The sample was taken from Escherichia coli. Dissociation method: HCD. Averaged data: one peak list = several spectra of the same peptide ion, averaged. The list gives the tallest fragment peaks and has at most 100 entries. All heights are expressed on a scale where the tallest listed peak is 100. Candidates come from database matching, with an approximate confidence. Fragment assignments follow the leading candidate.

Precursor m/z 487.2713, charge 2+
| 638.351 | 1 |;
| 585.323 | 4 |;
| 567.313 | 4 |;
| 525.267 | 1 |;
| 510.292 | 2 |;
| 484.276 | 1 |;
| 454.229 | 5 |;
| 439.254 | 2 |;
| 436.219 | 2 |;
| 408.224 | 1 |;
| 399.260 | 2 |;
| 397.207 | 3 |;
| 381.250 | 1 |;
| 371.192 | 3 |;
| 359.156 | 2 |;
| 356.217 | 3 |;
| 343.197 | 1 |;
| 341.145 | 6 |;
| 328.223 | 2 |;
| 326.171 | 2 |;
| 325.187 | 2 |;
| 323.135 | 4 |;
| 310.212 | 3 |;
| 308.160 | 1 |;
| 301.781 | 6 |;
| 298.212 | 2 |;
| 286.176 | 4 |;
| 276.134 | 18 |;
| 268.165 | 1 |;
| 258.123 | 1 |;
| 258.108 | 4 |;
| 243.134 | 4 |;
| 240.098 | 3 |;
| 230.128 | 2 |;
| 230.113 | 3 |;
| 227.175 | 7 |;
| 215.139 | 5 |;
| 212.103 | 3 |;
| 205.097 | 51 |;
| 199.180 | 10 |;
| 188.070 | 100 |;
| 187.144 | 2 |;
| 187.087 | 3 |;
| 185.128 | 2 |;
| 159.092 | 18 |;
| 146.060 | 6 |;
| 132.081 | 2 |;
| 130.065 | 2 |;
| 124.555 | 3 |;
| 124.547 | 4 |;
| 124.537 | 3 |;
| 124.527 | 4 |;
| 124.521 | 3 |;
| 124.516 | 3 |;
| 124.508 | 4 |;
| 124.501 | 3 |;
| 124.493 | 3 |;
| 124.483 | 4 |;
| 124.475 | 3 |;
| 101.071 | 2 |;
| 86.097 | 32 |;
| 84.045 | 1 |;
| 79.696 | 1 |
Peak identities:
E-H2O immonium: 84.045
L/I immonium: 86.097
Q immonium: 101.071
W immonium: 159.092
y1-H2O+: 187.087
a2+: 199.180
y1+: 205.097
b2+: 227.175
y2-H2O+: 258.123
int(TLA-H2O): 268.165
y2+: 276.134
int(TLA): 286.176
int(QTL-H2O): 325.187
a3+: 328.223
int(EQT-H2O): 341.145
int(QTL): 343.197
b3+: 356.217
int(EQT): 359.156
int(LEQ): 371.192
b4+: 484.276
b5-H2O+: 567.313
b5+: 585.323
Peptide call: LLEQTLAW
How sure: 99%
Competing matches: none in contention
Monoisotopic mass: 972.5280 Da
Intensity explained: 46%
Bond coverage: 6 of 7
Species: Escherichia coli
Order taken from the database: none